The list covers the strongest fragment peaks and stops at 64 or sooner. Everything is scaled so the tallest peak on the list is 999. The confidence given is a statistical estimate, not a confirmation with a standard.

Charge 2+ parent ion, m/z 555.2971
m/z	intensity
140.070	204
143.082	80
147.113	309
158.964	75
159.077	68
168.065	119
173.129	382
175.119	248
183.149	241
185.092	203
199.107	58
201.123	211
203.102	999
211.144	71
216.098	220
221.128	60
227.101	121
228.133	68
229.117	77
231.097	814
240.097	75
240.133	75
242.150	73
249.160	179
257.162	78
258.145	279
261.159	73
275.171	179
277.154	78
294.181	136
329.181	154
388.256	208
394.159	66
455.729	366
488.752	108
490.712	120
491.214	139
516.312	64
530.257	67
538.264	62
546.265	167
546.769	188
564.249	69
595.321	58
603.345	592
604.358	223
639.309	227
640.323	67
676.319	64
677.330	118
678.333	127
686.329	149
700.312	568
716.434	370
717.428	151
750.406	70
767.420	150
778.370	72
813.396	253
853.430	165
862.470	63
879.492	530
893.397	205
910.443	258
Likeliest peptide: TEYLSQLQK (confidence 99%)
Molecular formula: C49H80N12O17
Monoisotopic mass: 1108.5764 Da
Mass error: +2.9 ppm
Neutral mass: 1108.580 Da
Order taken from the database: T1-E2
Peak annotations:
mz,ion
147.113,y1
203.102,a2
231.097,b2
257.162,y2-H2O
258.145,y2-NH3
275.171,y2
329.181,LSQ internal
388.256,y3
394.159,b3
516.312,y4
603.345,y5
716.434,y6
862.470,y7-NH3
879.492,y7

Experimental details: Sample origin: Rattus norvegicus. Anti-FLAG bead pull-down of SNAP/FLAG-hGLP-1R from INS-1 832/3 lysates; on-bead trypsin digestion in 1 M urea, C18 desalting; nano-LC on 75 cm C18 column, 90 min gradient; Q Exactive positive-mode DDA top-12 HCD. Enzyme used for proteolysis: trypsin. The spectra come from Q Exactive, and fragmentation was by HCD.